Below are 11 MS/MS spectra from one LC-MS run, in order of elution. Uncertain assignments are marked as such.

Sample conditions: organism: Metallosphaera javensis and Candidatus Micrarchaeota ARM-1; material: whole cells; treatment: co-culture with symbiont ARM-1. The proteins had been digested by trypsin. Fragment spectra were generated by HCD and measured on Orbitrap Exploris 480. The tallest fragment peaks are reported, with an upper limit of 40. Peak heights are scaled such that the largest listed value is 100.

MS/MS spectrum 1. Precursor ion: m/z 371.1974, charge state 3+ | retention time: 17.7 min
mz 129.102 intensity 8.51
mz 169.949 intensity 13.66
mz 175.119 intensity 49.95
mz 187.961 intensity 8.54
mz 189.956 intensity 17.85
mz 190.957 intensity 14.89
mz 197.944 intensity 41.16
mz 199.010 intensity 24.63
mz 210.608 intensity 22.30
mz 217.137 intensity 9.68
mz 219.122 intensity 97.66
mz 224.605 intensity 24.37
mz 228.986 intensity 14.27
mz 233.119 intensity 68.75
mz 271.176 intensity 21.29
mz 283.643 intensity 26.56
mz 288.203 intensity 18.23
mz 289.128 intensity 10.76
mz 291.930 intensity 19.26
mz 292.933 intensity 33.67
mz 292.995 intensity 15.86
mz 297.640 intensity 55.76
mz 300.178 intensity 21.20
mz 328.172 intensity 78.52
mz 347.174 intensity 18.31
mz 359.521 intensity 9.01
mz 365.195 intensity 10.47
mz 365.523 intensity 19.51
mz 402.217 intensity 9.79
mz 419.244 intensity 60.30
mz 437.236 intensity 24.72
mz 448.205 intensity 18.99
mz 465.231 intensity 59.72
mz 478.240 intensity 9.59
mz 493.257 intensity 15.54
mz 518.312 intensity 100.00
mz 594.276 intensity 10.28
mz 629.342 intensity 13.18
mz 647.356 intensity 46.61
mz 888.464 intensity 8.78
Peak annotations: 175.119 = y1, 224.605 = b4-NH3^2, 233.119 = b4^2, 271.176 = y2-NH3, 288.203 = y2, 289.128 = b5-NH3^2, 297.640 = b5^2, 300.178 = a3, 328.172 = b3, 347.174 = b6^2, 365.195 = parent-H2O^3, 365.523 = parent-NH3^3, 402.217 = y3-NH3, 419.244 = y3, 437.236 = a4, 448.205 = b4-NH3, 465.231 = b4, 478.240 = y8^2, 518.312 = y4, 594.276 = b5, 629.342 = y5-H2O, 647.356 = y5
Assignment: RGNHEVMLR
Confidence: 99%
Mods: none
Formula: C45H78N18O13S

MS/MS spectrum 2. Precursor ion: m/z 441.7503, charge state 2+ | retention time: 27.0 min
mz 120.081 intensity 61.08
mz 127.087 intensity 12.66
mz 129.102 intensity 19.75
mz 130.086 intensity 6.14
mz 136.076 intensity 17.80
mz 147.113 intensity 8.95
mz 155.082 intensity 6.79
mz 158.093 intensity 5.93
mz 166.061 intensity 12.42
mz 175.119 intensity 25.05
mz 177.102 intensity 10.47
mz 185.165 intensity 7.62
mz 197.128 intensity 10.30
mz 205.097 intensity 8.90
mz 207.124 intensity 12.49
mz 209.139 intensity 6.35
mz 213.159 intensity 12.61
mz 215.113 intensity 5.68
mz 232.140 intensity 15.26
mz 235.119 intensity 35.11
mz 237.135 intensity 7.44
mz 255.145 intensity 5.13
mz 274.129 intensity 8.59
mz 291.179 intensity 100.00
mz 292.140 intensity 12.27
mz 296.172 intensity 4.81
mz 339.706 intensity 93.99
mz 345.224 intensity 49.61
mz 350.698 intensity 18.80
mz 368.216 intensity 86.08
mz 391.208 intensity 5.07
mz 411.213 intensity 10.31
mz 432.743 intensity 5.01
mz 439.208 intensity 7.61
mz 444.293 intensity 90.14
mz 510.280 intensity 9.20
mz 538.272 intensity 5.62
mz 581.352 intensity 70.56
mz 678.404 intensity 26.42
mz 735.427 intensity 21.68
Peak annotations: 120.081 = immonium F, 127.087 = internal-GP-CO, 155.082 = internal-GP, 158.093 = y1-NH3, 175.119 = y1, 177.102 = a2, 185.165 = internal-VL-CO, 205.097 = b2, 207.124 = internal-PH-CO, 209.139 = internal-HV-CO, 213.159 = internal-VL, 215.113 = y2-NH3, 232.140 = y2, 235.119 = internal-PH, 237.135 = internal-HV, 291.179 = y5^2, 292.140 = internal-GPH, 339.706 = y6^2, 345.224 = y3, 368.216 = y7^2, 391.208 = internal-GPHV, 411.213 = a4, 432.743 = parent-H2O^2, 439.208 = b4, 444.293 = y4, 510.280 = a5, 538.272 = b5, 581.352 = y5, 678.404 = y6, 735.427 = y7
Assignment: FGPHVLGR
Confidence: 99%
Mods: none
Formula: C41H63N13O9

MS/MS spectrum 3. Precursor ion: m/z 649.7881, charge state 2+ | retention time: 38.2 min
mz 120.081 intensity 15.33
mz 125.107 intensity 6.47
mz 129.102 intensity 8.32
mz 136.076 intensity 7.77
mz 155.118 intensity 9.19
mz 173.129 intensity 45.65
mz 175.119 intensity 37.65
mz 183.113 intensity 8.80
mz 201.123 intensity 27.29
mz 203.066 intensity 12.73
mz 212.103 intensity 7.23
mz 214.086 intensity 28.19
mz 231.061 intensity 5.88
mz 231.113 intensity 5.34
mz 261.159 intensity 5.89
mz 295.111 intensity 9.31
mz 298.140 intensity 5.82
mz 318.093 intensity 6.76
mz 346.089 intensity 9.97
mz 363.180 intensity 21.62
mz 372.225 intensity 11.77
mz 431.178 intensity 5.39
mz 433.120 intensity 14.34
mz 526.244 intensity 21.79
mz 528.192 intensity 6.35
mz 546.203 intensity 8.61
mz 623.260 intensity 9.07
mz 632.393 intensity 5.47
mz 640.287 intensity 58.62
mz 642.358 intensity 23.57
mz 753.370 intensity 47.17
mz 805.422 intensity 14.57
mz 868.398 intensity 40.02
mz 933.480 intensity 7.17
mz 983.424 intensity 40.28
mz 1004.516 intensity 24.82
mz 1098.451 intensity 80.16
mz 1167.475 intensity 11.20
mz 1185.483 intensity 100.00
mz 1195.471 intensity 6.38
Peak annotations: 136.076 = immonium Y, 173.129 = a2, 175.119 = y1, 183.113 = b2-H2O, 201.123 = b2, 203.066 = internal-SD, 231.061 = internal-DD, 298.140 = b3-H2O, 318.093 = internal-SDD, 346.089 = internal-DDD, 363.180 = y3, 431.178 = b4, 433.120 = internal-SDDD, 526.244 = y4, 528.192 = b5-H2O, 546.203 = b5, 623.260 = y5-NH3, 640.287 = y5, 753.370 = y6, 868.398 = y7, 983.424 = y8, 1098.451 = y9, 1167.475 = y10-H2O, 1185.483 = y10
Assignment: LSDDDINYGMR
Confidence: 99%
Mods: none
Formula: C53H83N15O21S
Likely interfering peptide: FM[Oxidation]AQYPIEAGR (2+, m/z 649.81): 295.111 = b2, 642.358 = y6, 805.422 = y7, 933.480 = y8, 1004.516 = y9

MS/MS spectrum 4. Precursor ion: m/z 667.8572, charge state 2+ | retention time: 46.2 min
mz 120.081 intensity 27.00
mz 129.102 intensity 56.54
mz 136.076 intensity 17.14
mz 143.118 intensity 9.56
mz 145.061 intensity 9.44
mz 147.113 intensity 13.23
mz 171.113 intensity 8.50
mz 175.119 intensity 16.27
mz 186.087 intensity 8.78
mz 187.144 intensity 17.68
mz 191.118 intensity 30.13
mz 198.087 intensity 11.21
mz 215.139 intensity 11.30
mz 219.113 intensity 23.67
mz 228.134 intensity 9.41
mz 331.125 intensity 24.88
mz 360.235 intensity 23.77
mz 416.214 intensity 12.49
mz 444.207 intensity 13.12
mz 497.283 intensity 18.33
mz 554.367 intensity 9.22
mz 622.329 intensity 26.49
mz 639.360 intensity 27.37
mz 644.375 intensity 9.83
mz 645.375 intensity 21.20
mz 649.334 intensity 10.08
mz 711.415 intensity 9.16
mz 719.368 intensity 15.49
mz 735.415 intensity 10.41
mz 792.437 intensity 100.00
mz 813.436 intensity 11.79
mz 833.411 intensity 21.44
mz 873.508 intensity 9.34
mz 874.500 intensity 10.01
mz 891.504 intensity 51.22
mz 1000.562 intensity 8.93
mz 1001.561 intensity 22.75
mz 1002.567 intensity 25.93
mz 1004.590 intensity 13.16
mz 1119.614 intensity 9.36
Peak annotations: 120.081 = immonium F, 143.118 = internal-GI-CO, 145.061 = b2, 171.113 = internal-GI, 175.119 = y1, 198.087 = b3-H2O, 331.125 = b4, 360.235 = y3, 416.214 = a5, 444.207 = b5, 622.329 = y5, 735.415 = y6, 792.437 = y7, 891.504 = y8, 1004.590 = y9, 1119.614 = y10
Assignment: GSADLVGIFDKGR
Confidence: 99%
Mods: none
Formula: C58H95N17O19

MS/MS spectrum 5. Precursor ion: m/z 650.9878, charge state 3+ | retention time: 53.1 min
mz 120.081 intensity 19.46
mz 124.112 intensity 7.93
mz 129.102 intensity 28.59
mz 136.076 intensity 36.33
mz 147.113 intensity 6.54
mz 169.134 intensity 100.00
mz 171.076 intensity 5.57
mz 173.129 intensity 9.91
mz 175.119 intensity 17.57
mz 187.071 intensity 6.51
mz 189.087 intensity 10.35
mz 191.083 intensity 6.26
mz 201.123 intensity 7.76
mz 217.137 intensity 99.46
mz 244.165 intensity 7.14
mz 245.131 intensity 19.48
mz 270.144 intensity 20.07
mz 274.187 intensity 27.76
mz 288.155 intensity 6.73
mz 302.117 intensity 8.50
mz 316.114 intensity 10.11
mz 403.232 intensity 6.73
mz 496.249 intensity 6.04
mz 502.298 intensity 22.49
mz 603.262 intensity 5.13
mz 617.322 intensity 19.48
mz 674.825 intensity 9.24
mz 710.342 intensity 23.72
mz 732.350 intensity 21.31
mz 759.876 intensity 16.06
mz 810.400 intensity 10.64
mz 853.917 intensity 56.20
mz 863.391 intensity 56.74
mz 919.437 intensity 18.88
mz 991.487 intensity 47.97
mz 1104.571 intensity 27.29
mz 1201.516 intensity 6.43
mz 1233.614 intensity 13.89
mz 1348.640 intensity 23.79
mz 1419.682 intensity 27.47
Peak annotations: 171.076 = internal-ST-H2O, 173.129 = internal-TV-CO, 175.119 = y1, 187.071 = internal-AD, 189.087 = internal-ST, 201.123 = internal-TV, 217.137 = a2, 245.131 = b2, 270.144 = internal-STV-H2O, 274.187 = y2, 288.155 = internal-STV, 316.114 = internal-ADE, 403.232 = y3, 496.249 = y8^2, 502.298 = y4, 617.322 = y5, 674.825 = y11^2, 710.342 = y12^2, 732.350 = y6, 759.876 = y13^2, 810.400 = y14^2, 853.917 = y15^2, 863.391 = y7, 919.437 = y16^2, 991.487 = y8, 1104.571 = y9, 1233.614 = y10, 1348.640 = y11, 1419.682 = y12
Assignment: IMSTVADELKMDDVEVR
Confidence: 99%
Mods: none
Formula: C81H139N21O30S2

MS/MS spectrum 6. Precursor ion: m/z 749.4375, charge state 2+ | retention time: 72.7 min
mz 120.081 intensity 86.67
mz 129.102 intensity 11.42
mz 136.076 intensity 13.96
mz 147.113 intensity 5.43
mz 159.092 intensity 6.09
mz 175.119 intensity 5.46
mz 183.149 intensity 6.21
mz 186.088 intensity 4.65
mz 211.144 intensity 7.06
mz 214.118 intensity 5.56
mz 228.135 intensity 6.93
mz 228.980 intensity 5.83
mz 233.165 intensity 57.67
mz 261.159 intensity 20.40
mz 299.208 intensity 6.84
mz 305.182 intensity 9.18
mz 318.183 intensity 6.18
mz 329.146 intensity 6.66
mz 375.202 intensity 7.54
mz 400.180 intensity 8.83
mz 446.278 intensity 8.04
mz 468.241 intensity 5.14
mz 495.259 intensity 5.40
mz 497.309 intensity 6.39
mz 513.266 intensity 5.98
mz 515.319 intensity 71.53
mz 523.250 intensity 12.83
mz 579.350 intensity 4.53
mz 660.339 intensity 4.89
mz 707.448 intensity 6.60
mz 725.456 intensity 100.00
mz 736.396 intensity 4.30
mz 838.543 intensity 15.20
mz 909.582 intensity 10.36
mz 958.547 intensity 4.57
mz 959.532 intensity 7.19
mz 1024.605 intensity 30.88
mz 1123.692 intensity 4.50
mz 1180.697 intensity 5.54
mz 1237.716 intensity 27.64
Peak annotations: 120.081 = immonium F, 129.102 = y1-H2O, 147.113 = y1, 183.149 = internal-IP-CO, 211.144 = internal-IP, 214.118 = internal-GGV, 228.135 = internal-LGG, 233.165 = a2, 261.159 = b2, 305.182 = y3, 318.183 = b3, 329.146 = internal-GGVD, 375.202 = b4, 497.309 = y5-H2O, 515.319 = y5, 579.350 = internal-PLPLGT, 660.339 = b7, 707.448 = y7-H2O, 725.456 = y7, 838.543 = y8, 909.582 = y9, 1024.605 = y10, 1123.692 = y11, 1180.697 = y12, 1237.716 = y13
Assignment: FLGGVDAIPLPLGTK
Confidence: 99%
Mods: none
Formula: C71H116N16O19

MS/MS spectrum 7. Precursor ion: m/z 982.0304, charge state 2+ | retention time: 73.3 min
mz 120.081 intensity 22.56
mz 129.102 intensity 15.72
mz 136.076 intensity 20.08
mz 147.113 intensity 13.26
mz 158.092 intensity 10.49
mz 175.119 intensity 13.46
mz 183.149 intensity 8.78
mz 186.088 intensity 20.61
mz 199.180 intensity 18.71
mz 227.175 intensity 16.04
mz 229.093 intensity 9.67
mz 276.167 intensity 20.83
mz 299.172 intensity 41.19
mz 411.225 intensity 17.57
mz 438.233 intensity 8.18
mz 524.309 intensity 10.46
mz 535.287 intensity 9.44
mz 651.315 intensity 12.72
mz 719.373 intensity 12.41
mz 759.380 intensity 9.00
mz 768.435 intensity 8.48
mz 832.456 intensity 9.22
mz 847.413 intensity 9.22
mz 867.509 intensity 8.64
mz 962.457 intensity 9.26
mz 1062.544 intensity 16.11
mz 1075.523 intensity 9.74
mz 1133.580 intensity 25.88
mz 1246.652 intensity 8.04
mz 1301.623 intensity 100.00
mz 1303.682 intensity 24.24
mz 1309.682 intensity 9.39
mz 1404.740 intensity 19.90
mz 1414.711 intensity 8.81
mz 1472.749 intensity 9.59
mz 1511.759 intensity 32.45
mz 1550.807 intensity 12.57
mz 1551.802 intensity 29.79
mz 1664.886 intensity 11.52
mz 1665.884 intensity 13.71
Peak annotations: 120.081 = immonium F, 158.092 = a2, 175.119 = y1, 186.088 = b2, 299.172 = b3, 719.373 = y7, 832.456 = y8, 1062.544 = y10, 1133.580 = y11, 1303.682 = y13, 1404.740 = y14, 1551.802 = y15, 1664.886 = y16, 1665.884 = y16 iso1
Assignment: NAIIFTGIATEIGVETSAR
Confidence: 99%
Mods: none
Formula: C86H143N23O29

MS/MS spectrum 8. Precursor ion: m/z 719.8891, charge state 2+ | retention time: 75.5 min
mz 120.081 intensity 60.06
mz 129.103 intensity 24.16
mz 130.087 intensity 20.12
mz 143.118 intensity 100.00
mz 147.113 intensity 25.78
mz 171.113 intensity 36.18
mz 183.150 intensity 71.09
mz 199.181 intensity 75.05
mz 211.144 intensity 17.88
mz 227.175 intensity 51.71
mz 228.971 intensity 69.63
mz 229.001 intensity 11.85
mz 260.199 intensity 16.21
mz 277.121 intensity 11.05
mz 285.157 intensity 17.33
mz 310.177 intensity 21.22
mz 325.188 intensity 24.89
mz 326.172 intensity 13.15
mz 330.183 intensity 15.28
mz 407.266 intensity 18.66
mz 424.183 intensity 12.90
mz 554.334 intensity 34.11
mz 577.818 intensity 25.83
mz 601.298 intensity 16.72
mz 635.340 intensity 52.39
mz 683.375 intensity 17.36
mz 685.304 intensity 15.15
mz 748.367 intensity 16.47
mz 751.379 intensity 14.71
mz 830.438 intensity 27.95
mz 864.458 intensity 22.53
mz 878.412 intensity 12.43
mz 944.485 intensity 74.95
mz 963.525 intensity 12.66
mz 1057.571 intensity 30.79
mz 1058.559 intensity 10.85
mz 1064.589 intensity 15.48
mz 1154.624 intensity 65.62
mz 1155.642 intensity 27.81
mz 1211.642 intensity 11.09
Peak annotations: 120.081 = immonium F, 129.103 = y1-H2O, 130.087 = y1-NH3, 143.118 = a2, 147.113 = y1, 171.113 = b2, 183.150 = internal-PI-CO, 211.144 = internal-PI, 260.199 = y2, 277.121 = internal-FE, 285.157 = b3, 325.188 = internal-LNP, 407.266 = y3, 554.334 = y4, 577.818 = y9^2, 601.298 = internal-PINFE, 683.375 = y5, 748.367 = internal-PINFEF, 830.438 = y6, 944.485 = y7, 1057.571 = y8, 1154.624 = y9
Assignment: GLNPINFEFFLK
Confidence: 99%
Mods: none
Formula: C71H103N15O17

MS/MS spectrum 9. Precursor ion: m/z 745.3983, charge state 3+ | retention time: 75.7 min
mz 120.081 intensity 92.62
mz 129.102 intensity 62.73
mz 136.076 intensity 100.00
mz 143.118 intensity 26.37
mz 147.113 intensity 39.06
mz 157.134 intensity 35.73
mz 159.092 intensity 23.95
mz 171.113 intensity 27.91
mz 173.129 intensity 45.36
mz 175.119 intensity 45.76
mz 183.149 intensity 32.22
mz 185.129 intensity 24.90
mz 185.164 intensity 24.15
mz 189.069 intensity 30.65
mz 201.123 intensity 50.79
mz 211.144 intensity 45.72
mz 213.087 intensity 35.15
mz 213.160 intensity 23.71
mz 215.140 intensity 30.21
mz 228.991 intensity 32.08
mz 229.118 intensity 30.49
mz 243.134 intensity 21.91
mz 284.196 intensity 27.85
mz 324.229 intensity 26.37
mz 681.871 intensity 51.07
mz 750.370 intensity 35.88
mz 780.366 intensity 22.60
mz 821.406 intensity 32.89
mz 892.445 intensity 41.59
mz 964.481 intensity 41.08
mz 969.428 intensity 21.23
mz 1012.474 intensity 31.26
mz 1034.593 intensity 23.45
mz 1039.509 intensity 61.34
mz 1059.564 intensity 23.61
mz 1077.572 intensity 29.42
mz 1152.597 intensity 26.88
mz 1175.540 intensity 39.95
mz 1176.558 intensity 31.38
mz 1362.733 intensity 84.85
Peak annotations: 120.081 = immonium F, 136.076 = immonium Y, 143.118 = internal-VA-CO, 171.113 = internal-VA, 175.119 = y1, 183.149 = internal-PL-CO, 185.164 = internal-IV-CO, 189.069 = b2, 211.144 = internal-PL, 213.160 = internal-IV, 215.140 = internal-EI-CO, 243.134 = internal-EI, 284.196 = internal-IVA, 324.229 = internal-PLL, 681.871 = y12^2, 750.370 = y6, 821.406 = y7, 892.445 = y8, 1039.509 = y9, 1152.597 = y10, 1362.733 = y12
Assignment: MGATEIVAVPLLFAAGAHFYR
Confidence: 90%
Mods: none
Formula: C105H160N26O26S

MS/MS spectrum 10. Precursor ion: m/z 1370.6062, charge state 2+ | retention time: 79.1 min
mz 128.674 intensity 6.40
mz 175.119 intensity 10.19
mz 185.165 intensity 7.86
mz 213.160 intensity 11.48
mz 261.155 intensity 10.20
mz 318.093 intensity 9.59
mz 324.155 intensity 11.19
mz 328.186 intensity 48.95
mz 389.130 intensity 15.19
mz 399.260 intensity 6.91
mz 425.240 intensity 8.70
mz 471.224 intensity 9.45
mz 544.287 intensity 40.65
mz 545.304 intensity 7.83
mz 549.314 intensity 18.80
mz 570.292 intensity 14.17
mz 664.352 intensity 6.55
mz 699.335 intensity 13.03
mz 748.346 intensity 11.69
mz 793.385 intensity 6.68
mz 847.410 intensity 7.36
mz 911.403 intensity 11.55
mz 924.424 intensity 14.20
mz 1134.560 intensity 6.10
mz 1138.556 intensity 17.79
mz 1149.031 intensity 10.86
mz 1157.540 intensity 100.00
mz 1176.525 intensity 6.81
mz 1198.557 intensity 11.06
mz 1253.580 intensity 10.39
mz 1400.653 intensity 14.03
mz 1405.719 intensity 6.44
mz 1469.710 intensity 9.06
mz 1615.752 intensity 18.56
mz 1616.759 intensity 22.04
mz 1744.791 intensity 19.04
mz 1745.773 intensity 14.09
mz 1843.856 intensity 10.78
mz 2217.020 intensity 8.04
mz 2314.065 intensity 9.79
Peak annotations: 261.155 = y2, 318.093 = b3, 389.130 = b4, 544.287 = y4, 748.346 = y6, 847.410 = y7-CH4SO, 911.403 = y7, 1134.560 = y10-CH4SO, 1198.557 = y10, 1405.719 = y13-CH4SO, 1469.710 = y13, 1616.759 = y14
Assignment: DSDAVGMM[Oxidation]ETAFSALSSIYGM[Oxidation]PWNK
Confidence: 50%
Other contenders: DSDAVGM[Oxidation]METAFSALSSIYGM[Oxidation]PWNK (confidence 40%)

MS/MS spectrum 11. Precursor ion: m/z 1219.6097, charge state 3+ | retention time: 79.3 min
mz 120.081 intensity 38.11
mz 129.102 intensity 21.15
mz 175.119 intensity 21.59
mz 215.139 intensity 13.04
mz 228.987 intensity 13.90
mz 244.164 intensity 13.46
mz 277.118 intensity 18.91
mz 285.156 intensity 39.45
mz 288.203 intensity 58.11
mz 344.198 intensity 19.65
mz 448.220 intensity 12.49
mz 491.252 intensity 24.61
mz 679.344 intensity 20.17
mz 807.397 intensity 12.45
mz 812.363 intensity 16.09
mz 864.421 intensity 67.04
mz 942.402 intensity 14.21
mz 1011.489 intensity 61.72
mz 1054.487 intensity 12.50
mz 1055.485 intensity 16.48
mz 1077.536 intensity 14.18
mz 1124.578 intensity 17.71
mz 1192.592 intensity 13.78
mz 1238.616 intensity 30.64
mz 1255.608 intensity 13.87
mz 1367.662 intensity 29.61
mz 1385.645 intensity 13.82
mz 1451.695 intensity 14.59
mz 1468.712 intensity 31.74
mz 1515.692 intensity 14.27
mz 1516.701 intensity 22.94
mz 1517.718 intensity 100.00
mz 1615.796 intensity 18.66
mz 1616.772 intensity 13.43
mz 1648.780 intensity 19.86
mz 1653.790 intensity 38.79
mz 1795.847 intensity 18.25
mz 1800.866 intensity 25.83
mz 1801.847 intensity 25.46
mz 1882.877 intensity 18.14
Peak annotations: 120.081 = immonium F, 175.119 = y1, 215.139 = b2, 277.118 = internal-FE, 288.203 = y2, 344.198 = b3-H2O, 491.252 = b4, 679.344 = y5, 807.397 = y6, 864.421 = y7, 1011.489 = y8, 1124.578 = y9, 1238.616 = y10, 1367.662 = y11, 1385.645 = b13-H2O, 1451.695 = y12-NH3, 1468.712 = y12, 1653.790 = y14, 1800.866 = y15
Assignment: LTFEVDGSVDKPDVIGAIFGQTENLFGQEFDLR
Confidence: 90%
Mods: none
Formula: C165H250N40O54